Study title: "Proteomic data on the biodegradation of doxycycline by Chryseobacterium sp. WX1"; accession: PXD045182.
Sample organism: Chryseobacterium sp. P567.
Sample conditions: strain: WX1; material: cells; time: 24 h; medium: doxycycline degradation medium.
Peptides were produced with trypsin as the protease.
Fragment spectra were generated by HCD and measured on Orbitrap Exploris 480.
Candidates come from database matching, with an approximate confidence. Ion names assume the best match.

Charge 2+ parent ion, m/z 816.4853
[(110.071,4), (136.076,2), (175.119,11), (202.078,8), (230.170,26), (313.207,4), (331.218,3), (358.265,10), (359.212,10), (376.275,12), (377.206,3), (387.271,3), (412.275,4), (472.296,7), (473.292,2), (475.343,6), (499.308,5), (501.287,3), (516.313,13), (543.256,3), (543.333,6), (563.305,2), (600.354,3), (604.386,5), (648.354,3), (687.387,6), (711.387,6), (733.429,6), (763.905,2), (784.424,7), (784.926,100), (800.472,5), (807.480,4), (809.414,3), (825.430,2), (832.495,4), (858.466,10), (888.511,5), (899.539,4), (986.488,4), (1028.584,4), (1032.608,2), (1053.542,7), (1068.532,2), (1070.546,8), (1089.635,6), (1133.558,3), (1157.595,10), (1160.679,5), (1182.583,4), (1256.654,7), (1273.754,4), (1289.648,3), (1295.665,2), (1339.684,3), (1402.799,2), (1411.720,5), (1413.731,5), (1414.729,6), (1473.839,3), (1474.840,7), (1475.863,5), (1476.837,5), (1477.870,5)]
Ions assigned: 230.170 is tag ion, 331.218 is a1+, 358.265 is y1-H2O+, 359.212 is b1+, 376.275 is y1+, 472.296 is b2+, 473.292 is y6++, 475.343 is y2+, 543.333 is b3+, 600.354 is b4+, 604.386 is y3+, 687.387 is b5+, 733.429 is y4+, 800.472 is b6+, 807.480 is p-H2O++, 832.495 is y5+, 899.539 is b7+, 1028.584 is b8+, 1032.608 is y7+, 1089.635 is y8+, 1160.679 is y9+, 1273.754 is y10+
Shortlist:
* (tmt)-ELAGSLVEEVK(tmt): 0.99
Precursor mass error: +0.8 ppm
Intensity explained: 32%
Bonds covered: 10 of 10
Neutral mass: 1630.956 Da
Residues whose order the peaks leave open: none